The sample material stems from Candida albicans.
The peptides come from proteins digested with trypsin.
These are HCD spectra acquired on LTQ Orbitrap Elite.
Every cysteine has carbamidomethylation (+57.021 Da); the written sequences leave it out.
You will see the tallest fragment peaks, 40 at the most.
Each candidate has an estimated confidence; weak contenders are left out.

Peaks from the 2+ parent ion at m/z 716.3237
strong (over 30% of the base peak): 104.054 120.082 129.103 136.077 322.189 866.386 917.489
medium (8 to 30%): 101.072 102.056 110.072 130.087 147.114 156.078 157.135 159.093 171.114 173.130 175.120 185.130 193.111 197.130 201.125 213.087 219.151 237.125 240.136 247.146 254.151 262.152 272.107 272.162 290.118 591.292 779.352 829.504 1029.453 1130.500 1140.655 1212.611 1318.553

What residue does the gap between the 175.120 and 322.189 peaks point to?
The gap comes to 147.069. The residue that fits is phenylalanine (F), residue mass 147.068.

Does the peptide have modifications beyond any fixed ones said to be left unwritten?
Negative.

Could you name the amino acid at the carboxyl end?
Residue: arginine (R).

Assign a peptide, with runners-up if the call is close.
IGMTYSGMGPDFR
Conf.: almost certain, 99%

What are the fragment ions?
104.05 imm M | 120.08 imm F | 136.08 imm Y | 171.11 b(2) | 175.12 y(1) | 213.09 internal PD | 272.11 internal GMT-18 | 290.12 internal GMT | 322.19 y(2) | 591.29 y(5) | 779.35 y(7) | 866.39 y(8) | 1029.45 y(9) | 1130.50 y(10) | 1318.55 y(12)

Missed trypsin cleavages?
No site was missed.

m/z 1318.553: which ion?
Peak m/z 1318.553 -> y(12): the last 12 residues (GMTYSGMGPDFR), charge 1+.

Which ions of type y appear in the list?
y1, y2, y5, y7, y8, y9, y10 and y12.